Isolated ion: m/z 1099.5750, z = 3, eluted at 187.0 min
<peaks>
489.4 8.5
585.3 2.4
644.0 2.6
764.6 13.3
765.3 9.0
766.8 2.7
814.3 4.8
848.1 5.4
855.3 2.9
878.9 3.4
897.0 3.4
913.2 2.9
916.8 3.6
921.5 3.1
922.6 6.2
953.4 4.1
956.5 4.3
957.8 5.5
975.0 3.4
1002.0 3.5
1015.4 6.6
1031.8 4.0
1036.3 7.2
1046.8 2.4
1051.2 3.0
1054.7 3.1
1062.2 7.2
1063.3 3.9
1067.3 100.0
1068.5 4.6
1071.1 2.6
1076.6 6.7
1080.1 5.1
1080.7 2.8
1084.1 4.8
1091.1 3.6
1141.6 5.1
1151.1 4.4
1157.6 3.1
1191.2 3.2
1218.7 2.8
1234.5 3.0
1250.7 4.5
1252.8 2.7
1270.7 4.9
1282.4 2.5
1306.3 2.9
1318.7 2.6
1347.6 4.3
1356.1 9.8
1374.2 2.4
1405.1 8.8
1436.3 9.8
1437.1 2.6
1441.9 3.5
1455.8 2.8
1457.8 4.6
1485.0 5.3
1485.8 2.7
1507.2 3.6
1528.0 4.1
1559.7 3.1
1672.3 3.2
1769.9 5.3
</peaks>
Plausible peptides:
1. [+229.1629]-VPLLFSDEEDS[+79.9663]EVPSGVK[+229.1629]PEDLK[+229.1629]	highly likely, 90%
2. [+229.1629]-VPLLFS[+79.9663]DEEDSEVPSGVK[+229.1629]PEDLK[+229.1629]	less likely, 5%
Mods: a TMT 6/10/11-plex tag on the N-terminus, phosphorylation on S11, a TMT 6/10/11-plex tag on K18 and a TMT 6/10/11-plex tag on K23
Calculated mass: 3295.7085 Da
Mass error: -1.6 ppm
Matched intensity: 47%
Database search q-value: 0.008
Species: Mus musculus
Order taken from the database: L3-E8, E9-E12, P14-D21, L22-K23
Matched peaks, assuming the first: y2 = 489.4 | y10(2+) = 764.6 | y11(2+) = 814.3 | y13-98(2+) = 913.2 | p-98(3+) = 1067.3 | y15(2+) = 1084.1 | b21-98(2+) = 1356.1 | b21(2+) = 1405.1 | y21(2+) = 1436.3 | y22(2+) = 1485.0 | y10 = 1528.0 | b13 = 1769.9

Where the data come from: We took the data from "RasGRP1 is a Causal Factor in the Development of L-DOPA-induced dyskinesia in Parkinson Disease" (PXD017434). Organism of origin: Mus musculus. Sample conditions: material: striatum; treatment: L-DOPA; extract: phosphopeptide enrichment (Fe-NTA). The proteins had been digested by trypsin. The instrument was Orbitrap Fusion, and the fragmentation method was CID. MS2 resolution: low (0.5 m/z tolerance).